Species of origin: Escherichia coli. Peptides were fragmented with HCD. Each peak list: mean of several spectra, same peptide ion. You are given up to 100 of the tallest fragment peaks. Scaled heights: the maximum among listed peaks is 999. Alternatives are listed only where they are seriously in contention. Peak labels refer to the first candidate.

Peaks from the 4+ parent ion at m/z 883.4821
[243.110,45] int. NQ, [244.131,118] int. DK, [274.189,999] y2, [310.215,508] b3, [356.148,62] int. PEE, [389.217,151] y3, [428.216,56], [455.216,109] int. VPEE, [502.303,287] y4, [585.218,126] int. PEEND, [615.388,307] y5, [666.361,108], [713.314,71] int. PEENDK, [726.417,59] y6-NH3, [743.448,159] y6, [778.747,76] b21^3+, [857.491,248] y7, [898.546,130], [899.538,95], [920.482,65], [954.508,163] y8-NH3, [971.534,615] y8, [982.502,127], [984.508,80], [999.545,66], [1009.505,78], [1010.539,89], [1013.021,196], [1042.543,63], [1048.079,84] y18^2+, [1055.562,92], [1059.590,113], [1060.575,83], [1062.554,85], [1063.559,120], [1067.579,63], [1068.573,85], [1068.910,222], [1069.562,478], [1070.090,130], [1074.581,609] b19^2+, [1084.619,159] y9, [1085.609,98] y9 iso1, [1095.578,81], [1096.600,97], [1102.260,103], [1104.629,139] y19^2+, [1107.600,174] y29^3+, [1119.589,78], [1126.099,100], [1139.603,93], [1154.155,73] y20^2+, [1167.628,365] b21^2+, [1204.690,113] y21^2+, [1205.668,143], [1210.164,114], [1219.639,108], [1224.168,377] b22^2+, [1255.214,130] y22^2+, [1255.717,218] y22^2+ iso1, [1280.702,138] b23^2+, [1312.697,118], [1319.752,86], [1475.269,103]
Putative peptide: PLVPEENDKTTVIALREIEEGLINNQILDVR 99%
Mods: none; Theoretical neutral mass: 3529.8992 Da; Share of listed intensity explained: 64%; Bonds covered: 17 of 30; Species: Escherichia coli; Stretches of unproven order: P1-L2, P4-K9, A14-E19, E20-G21, V30-R31